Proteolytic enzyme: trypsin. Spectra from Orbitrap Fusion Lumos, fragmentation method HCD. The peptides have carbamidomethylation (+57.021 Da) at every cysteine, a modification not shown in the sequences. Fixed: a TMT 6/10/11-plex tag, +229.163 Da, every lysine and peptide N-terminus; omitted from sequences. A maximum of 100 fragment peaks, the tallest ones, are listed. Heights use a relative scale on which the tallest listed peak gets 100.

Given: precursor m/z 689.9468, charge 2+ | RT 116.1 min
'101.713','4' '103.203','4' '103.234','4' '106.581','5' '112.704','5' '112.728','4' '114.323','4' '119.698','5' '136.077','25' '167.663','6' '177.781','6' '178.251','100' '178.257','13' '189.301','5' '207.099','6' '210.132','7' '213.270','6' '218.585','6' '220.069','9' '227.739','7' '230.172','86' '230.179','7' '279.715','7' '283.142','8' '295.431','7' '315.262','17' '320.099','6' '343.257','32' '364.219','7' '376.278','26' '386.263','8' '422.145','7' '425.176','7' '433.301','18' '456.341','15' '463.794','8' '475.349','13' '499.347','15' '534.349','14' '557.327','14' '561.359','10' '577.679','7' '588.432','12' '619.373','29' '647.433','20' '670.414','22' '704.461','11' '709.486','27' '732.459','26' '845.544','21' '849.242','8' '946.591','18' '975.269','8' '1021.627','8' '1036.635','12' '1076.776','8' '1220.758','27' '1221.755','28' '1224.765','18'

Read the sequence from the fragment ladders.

The precursor sits at m/z 689.9468 with charge 2+, so the neutral mass is 1377.879 Da.

y series, read from the C-terminus, beginning at water plus a proton (19.018):
y1 376.278: +357.260 = K(+229.16)
y2 433.301: +57.023 = G
y3 534.349: +101.048 = T
y4 647.433: +113.084 = L/I
y? 1036.635: +389.202 = an unassigned stretch
What is left from the last y ion to MH+: 342.25 = L/I with the terminal +229.16

b series, N-terminal end first, starting from the mass of a proton (1.007):
b1 343.257: +342.250 = L/I with the terminal +229.16
b2 456.341: +113.084 = L/I
b3 619.373: +163.032 = M(+31.99)
b4 732.459: +113.086 = L/I
b5 845.544: +113.085 = L/I
b6 946.591: +101.047 = T
How far from the last b ion to MH+ minus water? 414.28 = possibly G + K(+229.16) (order not shown)

Peptide: LIM[Dioxidation]LLTGK | calculated mass: 1377.867 Da. The masses do not tell L from I, so that choice is not read from the ladders.

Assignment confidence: 0.90
Peak annotations: 230.17 is whole tag, 315.26 is a1, 343.26 is b1, 376.28 is y1, 433.30 is y2, 456.34 is b2, 534.35 is y3, 619.37 is b3, 647.43 is y4, 704.46 is a4, 732.46 is b4, 845.54 is b5, 946.59 is b6, 1036.64 is y7